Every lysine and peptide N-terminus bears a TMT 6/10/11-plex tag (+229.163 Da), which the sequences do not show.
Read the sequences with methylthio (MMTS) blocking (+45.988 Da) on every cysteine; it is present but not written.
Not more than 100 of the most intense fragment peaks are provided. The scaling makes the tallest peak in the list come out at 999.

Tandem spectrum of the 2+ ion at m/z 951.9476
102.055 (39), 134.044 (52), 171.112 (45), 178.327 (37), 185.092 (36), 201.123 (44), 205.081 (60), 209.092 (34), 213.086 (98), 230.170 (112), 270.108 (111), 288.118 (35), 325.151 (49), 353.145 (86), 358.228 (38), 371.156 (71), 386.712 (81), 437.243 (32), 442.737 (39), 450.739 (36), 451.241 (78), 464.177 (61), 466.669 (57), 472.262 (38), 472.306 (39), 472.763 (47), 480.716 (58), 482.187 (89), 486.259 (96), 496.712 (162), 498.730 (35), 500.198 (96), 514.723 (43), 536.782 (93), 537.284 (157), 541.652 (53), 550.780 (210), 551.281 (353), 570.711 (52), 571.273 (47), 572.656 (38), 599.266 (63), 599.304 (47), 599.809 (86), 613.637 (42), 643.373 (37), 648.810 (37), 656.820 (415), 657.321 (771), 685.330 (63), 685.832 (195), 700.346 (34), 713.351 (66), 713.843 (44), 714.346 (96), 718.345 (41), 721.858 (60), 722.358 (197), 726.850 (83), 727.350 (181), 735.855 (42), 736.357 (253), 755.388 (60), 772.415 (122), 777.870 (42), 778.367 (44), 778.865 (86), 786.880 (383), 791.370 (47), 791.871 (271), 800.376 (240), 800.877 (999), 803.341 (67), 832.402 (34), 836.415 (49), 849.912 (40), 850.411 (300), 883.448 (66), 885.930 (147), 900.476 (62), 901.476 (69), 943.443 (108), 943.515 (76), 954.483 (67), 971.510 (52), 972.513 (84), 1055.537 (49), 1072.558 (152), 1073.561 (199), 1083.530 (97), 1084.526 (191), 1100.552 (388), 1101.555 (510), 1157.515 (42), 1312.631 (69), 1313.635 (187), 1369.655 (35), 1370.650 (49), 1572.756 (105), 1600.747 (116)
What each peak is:
mz,ion
134.044,y(1) +D
205.081,y(2) +A
803.341,y(8)
358.228,b(1) +Q
643.373,b(3) +RE
772.415,b(4) +E
900.476,b(5) +Q
971.510,b(6) +A
1100.552,b(7) +E
550.780,b(7)^2+
599.304,b(8)^2+ +P
1312.631,b(9) +D
656.820,b(9)^2+
1369.655,b(10) +G
685.330,b(10)^2+
735.855,b(11)^2+ +T
800.376,b(12)^2+ +E
849.912,b(13)^2+ +V
755.388,b(4)-NH3
883.448,b(5)-NH3
954.483,b(6)-NH3
1083.530,b(7)-NH3
726.850,b(11)-H2O^2+
791.370,b(12)-H2O^2+
943.515,a(6)
1072.558,a(7)
270.108,int. PDG
288.118,int. GTE
371.156,int. PDGT
500.198,int. PDGTE
599.266,int. PDGTEV
102.055,imm. E
230.170,tag ion
901.476,b(5) iso1
1073.561,a(7) iso1
1101.555,b(7) iso1
1370.650,b(10) iso1
Peptide matches:
* QREEQAEPDGTEVAD	secure
Modified residues: only the fixed ones
Formula: C74[13C]4H124N21[15N]O33
Error: +0.0 ppm
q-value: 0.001
Measured neutral mass: 1901.881 Da
Stretches of unproven order: R2-E3

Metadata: Sampled organism(s): Mus musculus. Conditions of this sample: strain: C57BL/6J; material: quadriceps muscle; extract: TiO2 phosphopeptide enrichment (acetyl-lysine flow-through); sex: female; mixed groups: young, aged, aged + Corylin, pooled reference. The protein sample was treated with trypsin for digestion. Instrument of acquisition: Orbitrap Fusion Lumos.